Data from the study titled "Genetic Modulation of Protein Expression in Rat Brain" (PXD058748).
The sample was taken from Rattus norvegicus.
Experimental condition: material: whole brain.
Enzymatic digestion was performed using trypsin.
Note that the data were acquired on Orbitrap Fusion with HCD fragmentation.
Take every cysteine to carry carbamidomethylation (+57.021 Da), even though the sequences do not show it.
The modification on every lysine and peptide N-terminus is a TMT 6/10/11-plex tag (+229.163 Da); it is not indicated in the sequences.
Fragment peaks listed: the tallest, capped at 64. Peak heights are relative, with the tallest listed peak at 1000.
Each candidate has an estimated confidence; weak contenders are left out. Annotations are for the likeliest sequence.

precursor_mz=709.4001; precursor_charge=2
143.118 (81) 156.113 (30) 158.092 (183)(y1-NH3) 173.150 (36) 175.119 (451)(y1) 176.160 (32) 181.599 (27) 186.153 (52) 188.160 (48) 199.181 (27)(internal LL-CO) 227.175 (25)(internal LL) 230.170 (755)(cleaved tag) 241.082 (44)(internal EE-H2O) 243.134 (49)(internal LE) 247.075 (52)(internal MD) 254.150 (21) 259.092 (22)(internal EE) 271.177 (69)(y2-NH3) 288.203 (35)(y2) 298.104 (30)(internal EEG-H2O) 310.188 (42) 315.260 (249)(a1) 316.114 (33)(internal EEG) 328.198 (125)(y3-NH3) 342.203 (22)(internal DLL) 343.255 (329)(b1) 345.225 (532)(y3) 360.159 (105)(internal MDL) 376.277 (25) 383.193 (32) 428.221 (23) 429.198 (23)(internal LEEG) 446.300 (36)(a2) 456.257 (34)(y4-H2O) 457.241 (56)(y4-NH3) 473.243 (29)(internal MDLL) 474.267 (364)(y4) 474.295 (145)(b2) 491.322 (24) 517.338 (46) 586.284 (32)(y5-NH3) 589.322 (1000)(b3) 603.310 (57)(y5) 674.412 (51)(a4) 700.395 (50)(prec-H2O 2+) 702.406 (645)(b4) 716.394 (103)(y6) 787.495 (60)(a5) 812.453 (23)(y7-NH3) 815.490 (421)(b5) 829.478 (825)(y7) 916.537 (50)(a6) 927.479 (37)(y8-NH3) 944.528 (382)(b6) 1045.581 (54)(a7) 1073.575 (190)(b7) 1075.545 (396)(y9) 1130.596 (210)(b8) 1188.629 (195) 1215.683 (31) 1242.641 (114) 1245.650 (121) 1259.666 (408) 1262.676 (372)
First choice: LMDLLEEGLR
Certainty: 99%
Modified residues: only the fixed ones; Chemical formula: C59[13C]4H109N14[15N]O19S; Matched intensity: 83%; Bonds covered: 9 of 9; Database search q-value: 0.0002; Protein's organism: Rattus norvegicus; Observed mass: 1416.786 Da; Residues the ladder does not order: none